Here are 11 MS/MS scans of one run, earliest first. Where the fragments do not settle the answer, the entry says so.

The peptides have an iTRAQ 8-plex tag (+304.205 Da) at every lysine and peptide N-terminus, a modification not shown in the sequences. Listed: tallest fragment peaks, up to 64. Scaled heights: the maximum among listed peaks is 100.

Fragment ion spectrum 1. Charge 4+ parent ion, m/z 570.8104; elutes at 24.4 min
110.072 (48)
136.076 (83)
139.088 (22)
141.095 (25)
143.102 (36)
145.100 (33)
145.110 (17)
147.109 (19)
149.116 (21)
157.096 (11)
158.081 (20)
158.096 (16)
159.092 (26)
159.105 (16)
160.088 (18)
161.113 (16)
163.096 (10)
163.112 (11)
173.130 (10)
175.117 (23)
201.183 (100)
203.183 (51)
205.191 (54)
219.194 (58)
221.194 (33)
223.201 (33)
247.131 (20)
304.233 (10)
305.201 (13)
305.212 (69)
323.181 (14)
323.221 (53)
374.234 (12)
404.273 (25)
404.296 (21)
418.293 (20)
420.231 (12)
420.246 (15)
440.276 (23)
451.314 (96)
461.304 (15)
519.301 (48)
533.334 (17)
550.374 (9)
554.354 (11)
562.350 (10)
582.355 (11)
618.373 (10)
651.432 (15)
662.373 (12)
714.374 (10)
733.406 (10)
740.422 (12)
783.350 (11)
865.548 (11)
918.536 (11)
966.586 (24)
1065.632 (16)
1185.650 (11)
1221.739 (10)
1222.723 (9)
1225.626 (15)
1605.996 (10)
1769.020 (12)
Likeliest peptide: none found

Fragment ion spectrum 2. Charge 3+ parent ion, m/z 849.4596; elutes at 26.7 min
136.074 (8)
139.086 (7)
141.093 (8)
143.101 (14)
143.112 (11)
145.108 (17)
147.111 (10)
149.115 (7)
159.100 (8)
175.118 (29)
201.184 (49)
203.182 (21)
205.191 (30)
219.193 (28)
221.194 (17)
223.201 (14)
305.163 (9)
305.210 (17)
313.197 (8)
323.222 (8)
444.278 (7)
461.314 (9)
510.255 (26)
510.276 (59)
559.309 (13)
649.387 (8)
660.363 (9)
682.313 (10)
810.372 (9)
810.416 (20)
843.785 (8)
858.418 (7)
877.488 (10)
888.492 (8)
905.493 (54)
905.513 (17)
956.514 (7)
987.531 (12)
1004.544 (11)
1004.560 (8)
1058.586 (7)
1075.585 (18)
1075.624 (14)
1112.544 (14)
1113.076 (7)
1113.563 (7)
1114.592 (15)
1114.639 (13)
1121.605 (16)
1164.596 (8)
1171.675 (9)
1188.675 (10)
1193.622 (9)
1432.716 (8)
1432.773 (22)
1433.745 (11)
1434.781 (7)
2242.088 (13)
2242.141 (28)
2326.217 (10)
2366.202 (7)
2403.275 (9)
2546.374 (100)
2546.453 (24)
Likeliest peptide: RDTVEVALEDKGDSTFR
Est. probability: 0.99
Not ruled out: none
Marked peaks: y1 = 175.118; y2-NH3 = 305.163; whole tag = 305.210; b1 = 461.314; y4 = 510.276; b2-NH3 = 559.309; a3 = 649.387; b3-NH3 = 660.363; y6 = 682.313; prec-NH3^3 = 843.785; b5 = 905.493; b6-NH3 = 987.531; b6 = 1004.560; b7-NH3 = 1058.586; b7 = 1075.624; b15^2 = 1113.076; y7 = 1114.592; b8-NH3 = 1171.675; b8 = 1188.675; b10 = 1432.773

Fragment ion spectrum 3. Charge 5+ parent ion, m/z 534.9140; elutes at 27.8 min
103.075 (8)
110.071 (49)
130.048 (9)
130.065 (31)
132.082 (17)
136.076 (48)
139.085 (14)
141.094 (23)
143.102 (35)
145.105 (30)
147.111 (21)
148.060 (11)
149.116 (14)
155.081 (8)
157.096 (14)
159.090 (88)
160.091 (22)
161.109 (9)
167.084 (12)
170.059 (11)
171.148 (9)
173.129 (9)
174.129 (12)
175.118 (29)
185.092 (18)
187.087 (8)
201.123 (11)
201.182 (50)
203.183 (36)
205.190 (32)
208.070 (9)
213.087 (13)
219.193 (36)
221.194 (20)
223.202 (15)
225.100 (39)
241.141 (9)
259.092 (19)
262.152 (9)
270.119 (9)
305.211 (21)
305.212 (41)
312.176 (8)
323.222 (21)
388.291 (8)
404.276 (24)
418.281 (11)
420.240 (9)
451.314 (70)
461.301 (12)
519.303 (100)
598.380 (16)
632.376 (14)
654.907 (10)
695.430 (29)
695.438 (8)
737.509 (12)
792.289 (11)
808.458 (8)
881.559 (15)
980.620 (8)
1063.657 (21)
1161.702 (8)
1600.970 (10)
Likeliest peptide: KSGVTVQVWKPSIAEE
Est. probability: 0.90
Not ruled out: none
Marked peaks: y1-H2O = 130.048; y1 = 148.060; Imm-W = 159.090; y2-H2O = 259.092; whole tag = 305.211; b7^2 = 654.907; b8-H2O^2 = 695.438; b1 = 737.509; b3 = 881.559; b4 = 980.620; b5-H2O = 1063.657

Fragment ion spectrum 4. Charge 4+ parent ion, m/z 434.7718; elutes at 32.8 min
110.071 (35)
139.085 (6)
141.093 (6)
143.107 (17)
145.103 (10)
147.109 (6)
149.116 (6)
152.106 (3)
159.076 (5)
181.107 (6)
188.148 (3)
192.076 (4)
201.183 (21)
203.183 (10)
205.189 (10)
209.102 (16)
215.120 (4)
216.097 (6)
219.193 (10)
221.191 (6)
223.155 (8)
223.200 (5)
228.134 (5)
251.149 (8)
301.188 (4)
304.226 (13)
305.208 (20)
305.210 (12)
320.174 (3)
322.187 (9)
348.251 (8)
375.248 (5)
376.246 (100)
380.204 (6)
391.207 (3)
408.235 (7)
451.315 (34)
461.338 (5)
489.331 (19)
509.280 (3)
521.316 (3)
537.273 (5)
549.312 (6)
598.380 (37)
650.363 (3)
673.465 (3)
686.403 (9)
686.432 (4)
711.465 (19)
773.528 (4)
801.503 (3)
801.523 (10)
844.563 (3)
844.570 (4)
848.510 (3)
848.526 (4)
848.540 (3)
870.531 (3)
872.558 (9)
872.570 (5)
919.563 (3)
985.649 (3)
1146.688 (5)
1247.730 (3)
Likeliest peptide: ALTGGIAHLFK
Est. probability: 0.99
Not ruled out: none
Marked peaks: Imm-H = 110.071; int. TG = 159.076; int. AH-CO = 181.107; int. AH = 209.102; int. TGG = 216.097; int. HL-CO = 223.155; int. GGI = 228.134; int. HL = 251.149; whole tag = 305.210; int. IAH = 322.187; a1 = 348.251; b1 = 376.246; y1 = 451.315; a2 = 461.338; b2 = 489.331; y2 = 598.380; b5-H2O = 686.403; y3 = 711.465; y4 = 848.526; b7-H2O = 870.531; y5 = 919.563; y8 = 1146.688; y9 = 1247.730

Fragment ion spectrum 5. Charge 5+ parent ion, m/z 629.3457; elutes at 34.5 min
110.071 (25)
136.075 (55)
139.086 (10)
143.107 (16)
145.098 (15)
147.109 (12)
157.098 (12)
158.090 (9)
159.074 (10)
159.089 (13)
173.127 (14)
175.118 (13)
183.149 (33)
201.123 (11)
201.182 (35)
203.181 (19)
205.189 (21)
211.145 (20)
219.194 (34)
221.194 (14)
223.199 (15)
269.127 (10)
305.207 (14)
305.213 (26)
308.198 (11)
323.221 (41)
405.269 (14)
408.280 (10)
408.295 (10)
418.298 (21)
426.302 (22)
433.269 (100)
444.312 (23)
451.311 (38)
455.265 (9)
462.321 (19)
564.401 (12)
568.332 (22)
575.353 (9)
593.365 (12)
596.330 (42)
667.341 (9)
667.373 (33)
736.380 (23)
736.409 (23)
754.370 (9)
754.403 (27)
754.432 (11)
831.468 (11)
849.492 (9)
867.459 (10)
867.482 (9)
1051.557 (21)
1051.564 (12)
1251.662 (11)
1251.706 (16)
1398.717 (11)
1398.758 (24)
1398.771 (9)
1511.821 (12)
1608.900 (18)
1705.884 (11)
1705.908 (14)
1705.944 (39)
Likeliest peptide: none found

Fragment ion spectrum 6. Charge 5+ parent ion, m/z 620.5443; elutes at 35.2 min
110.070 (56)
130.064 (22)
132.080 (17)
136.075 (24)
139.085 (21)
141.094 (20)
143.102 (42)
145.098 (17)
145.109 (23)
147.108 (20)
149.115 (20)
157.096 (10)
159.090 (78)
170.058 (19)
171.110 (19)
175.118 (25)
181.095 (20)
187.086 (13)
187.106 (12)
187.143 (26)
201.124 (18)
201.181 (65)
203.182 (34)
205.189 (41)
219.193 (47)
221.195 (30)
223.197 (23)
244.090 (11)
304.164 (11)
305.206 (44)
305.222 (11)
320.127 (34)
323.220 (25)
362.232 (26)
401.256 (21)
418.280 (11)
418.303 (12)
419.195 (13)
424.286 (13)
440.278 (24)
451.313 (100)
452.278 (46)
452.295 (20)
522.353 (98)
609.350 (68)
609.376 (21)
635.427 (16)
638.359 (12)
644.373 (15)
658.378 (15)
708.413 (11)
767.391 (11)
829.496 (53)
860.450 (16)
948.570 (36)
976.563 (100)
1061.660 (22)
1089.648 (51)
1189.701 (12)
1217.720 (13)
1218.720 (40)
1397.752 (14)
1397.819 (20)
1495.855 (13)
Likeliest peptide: no reliable match

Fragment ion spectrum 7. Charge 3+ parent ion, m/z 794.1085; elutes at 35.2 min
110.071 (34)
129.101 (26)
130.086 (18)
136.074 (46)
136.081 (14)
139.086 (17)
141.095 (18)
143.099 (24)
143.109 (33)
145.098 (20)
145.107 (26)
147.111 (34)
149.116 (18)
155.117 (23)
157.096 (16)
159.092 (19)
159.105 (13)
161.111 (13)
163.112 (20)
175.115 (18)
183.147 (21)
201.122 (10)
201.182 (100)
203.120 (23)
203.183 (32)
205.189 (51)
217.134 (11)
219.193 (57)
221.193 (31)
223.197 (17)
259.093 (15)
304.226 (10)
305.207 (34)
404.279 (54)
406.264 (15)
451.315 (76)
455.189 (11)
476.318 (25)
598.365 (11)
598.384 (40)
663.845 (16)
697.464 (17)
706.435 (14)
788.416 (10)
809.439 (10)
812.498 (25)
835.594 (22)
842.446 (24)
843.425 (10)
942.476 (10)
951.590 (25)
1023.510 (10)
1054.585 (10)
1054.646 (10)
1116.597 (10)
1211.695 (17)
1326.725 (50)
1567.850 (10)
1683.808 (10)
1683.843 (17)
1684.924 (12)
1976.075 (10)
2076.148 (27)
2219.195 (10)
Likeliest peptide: VKDMEDLEDVFK
Est. probability: 0.99
Not ruled out: none
Marked peaks: b1 = 404.279; y1 = 451.315; y2 = 598.384; y3 = 697.464; y4 = 812.498; b9^2 = 842.446; b3 = 951.590; b5 = 1211.695; b6 = 1326.725; b9 = 1683.843

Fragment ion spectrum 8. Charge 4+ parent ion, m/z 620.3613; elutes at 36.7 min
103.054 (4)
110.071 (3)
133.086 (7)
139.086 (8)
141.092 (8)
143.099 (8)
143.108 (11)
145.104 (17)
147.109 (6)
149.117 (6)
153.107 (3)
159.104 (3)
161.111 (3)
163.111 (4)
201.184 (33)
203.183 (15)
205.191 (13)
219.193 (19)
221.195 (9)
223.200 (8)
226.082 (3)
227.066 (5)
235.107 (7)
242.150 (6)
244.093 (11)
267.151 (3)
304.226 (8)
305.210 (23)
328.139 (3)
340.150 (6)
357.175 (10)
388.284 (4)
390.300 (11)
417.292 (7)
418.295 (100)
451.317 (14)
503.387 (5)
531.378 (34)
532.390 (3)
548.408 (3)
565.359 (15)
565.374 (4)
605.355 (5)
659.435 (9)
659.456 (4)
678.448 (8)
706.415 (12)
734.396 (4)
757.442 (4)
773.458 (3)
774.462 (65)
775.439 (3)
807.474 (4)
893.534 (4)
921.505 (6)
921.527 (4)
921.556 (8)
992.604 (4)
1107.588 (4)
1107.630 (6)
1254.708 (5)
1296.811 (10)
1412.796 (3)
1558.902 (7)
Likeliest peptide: no reliable match

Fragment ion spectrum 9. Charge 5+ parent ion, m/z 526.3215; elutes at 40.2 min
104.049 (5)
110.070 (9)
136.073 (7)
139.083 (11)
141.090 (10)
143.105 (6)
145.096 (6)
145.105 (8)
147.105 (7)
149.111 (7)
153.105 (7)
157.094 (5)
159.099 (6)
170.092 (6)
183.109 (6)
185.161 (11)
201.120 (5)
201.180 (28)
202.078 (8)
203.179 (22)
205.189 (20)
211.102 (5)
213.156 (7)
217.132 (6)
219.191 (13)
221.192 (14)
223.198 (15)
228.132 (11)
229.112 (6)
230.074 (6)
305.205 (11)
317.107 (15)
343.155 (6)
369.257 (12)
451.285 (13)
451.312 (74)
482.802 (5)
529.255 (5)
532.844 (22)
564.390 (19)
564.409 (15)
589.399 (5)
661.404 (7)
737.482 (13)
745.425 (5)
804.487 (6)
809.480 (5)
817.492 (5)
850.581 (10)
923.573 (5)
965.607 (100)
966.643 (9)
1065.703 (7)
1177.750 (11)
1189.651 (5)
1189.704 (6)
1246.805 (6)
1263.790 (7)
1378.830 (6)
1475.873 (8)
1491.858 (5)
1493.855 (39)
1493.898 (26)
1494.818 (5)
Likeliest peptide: KLDVLSNDLVINMLK
Est. probability: 0.99
Not ruled out: none
Marked peaks: int. SND = 317.107; int. NDL = 343.155; b1^2 = 369.257; y1 = 451.312; b4^2 = 532.844; y2 = 564.409; b5^2 = 589.399; y4 = 809.480; b2 = 850.581; b3 = 965.607; b5 = 1177.750; b6-H2O = 1246.805; b7 = 1378.830; b8-H2O = 1475.873; b8 = 1493.898

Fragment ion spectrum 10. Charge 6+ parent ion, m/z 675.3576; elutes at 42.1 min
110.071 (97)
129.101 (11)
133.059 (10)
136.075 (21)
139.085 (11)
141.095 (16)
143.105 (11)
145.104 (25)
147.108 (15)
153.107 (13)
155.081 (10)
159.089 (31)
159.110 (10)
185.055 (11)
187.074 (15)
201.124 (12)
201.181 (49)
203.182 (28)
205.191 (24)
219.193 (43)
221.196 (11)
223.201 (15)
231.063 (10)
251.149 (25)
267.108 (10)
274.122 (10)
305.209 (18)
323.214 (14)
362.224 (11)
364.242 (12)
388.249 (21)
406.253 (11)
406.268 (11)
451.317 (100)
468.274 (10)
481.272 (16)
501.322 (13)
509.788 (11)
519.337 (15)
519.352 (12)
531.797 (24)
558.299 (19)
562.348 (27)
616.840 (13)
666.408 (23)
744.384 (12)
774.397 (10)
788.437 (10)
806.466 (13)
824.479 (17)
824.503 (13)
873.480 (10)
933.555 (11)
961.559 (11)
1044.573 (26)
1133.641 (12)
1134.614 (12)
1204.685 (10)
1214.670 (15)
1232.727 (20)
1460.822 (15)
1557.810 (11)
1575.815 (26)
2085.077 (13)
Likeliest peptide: TIFTGHTAVVEDVSWHLLHESLFGSVADDQK
Est. probability: 0.90
Not ruled out: none
Marked peaks: Imm-H = 110.071; Imm-W = 159.089; int. SL = 201.124; int. HL = 251.149; int. HE = 267.108; whole tag = 305.209; b1 = 406.253; y1 = 451.317; b6^2 = 481.272; b2 = 519.337; b7^2 = 531.797; y2-NH3 = 562.348; b9^2 = 616.840; b3 = 666.408; b5-H2O = 806.466; b5 = 824.479; b6 = 961.559; b7-H2O = 1044.573; b8 = 1133.641; b9-H2O = 1214.670; b11 = 1460.822; b12-H2O = 1557.810; b12 = 1575.815; b16 = 2085.077

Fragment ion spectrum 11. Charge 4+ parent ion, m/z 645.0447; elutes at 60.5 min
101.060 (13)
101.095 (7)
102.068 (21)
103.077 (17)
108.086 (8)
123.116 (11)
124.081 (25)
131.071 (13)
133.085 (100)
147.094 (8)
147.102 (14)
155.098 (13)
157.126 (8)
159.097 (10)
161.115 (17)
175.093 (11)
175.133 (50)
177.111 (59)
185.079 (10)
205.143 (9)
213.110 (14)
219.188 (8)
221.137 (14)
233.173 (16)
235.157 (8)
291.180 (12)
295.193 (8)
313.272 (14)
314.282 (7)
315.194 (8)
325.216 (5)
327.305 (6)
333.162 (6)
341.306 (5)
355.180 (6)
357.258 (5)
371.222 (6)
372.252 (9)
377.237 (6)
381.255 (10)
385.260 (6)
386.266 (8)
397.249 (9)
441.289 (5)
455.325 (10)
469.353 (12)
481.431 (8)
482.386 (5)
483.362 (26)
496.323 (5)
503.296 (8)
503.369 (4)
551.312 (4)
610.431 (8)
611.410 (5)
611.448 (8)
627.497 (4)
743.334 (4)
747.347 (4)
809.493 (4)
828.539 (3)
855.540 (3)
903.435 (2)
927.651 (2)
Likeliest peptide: no confident match

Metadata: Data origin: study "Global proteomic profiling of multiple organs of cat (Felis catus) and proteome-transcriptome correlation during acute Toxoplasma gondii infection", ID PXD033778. Derived from Felis catus. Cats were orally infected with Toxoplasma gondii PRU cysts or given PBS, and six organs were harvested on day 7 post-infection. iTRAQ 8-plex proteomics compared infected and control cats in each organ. The sample: time: 7 days post-infection. Digestion of the proteins employed trypsin. Instrument used: TripleTOF 5600.